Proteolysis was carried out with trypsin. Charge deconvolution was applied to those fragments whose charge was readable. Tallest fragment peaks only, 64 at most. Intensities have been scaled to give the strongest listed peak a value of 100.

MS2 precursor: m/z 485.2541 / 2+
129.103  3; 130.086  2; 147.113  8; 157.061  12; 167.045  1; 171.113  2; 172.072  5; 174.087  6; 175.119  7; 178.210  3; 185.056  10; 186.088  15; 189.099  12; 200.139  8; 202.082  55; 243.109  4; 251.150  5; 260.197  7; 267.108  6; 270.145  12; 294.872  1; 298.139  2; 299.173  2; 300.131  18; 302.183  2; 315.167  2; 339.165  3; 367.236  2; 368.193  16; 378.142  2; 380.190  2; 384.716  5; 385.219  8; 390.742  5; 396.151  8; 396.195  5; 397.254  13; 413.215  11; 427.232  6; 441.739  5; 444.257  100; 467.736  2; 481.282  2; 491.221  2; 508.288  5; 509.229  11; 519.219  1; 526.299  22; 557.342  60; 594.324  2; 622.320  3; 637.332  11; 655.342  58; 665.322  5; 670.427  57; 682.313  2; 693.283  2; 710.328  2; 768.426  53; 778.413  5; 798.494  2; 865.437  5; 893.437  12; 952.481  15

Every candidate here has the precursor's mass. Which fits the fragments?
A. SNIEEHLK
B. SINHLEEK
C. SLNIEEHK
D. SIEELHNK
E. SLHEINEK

A
Totals of matched b and y ions: 10 for A, 4 for B, 5 for C, 2 for D and 2 for E.

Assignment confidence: very high
Annotated peaks:
129.103	y1-H2O
130.086	y1-NH3
147.113	y1
174.087	a2
185.056	b2-NH3
202.082	b2
260.197	y2
298.139	b3-NH3
315.167	b3
378.142	internal EEH-H2O
380.190	internal EHL
384.716	y6++
396.151	internal EEH
397.254	y3
441.739	y7++
508.288	y4-H2O
526.299	y4
637.332	y5-H2O
655.342	y5
693.283	b6-NH3
768.426	y6
865.437	y7-NH3